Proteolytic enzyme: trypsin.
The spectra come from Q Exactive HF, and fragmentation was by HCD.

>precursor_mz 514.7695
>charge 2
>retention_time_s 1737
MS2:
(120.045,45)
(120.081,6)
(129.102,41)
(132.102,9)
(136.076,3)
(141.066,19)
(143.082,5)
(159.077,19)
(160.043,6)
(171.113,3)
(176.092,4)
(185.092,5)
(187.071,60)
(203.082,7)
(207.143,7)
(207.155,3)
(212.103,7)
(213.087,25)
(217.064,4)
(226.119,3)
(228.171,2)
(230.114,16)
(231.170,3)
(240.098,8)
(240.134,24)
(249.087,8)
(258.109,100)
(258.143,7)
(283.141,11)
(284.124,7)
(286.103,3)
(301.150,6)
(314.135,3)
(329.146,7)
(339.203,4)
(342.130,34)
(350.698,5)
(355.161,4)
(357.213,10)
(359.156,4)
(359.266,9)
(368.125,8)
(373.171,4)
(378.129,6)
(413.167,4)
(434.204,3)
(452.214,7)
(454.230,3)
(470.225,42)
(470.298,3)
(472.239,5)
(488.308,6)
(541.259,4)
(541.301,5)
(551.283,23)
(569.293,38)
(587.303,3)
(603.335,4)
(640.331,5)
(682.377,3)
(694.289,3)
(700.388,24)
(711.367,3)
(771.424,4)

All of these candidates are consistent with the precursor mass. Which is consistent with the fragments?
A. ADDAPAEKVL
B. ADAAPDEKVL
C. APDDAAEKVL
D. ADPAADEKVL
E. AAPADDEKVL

B, peptide ADAAPDEKVL. The number of matched b and y ions is 5 for A, 11 for B, 5 for C, 8 for D and 7 for E.

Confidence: 99%
Peak annotations: b3 at 258.109, b2 at 187.071, internal PDEK at 470.225, internal PDEKV at 569.293, internal PDE at 342.130, y6 at 700.388, internal AAP at 240.134, a2 at 159.077, a3 at 230.114, internal EKV at 357.213, y3 at 359.266, y1 at 132.102, b3-H2O at 240.098, b4 at 329.146, internal APD at 284.124, a4 at 301.150, y4 at 488.308, internal DEKV at 472.239, y6^2 at 350.698, y7 at 771.424, internal EKV-H2O at 339.203, y5 at 603.335, internal DEK at 373.171, internal DAAP at 355.161, internal APDE at 413.167, y4-H2O at 470.298, y6-H2O at 682.377, y2 at 231.170